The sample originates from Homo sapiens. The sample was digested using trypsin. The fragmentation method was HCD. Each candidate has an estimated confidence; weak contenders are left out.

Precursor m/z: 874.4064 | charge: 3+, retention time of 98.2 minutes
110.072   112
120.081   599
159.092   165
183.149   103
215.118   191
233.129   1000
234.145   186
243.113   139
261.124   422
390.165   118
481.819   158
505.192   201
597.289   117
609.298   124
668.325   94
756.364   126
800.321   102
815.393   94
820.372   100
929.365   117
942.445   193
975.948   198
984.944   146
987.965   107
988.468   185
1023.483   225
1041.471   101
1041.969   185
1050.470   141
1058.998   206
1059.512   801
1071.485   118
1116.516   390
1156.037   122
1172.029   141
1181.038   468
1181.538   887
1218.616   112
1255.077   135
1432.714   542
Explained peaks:
234.145: y_2
597.289: y_5
668.325: y_6
815.393: y_7
1059.512: y_9
1432.714: y_12
987.965: y_16(2+)
1023.483: y_17(2+)
1058.998: y_18(2+)
1116.516: y_19(2+)
1181.038: y_20(2+)
261.124: b_2
390.165: b_3
505.192: b_4
1172.029: y_20-18(2+)
243.113: b_2-18
233.129: a_2
110.072: immonium H
120.081: immonium F
988.468: y_16(2+) M+1
1181.538: y_20(2+) M+1
Best match: [+42.0106]-AFEDAAEEFHPYIPFFATFDSK - 0.99
Error: +6.7 ppm
Share of listed intensity explained: 73%
Bonds covered: 11 of 21
Species: Homo sapiens
Order taken from the database: A1-F2, E7-H10, P11-I13, P14-F15, T18-D20, S21-K22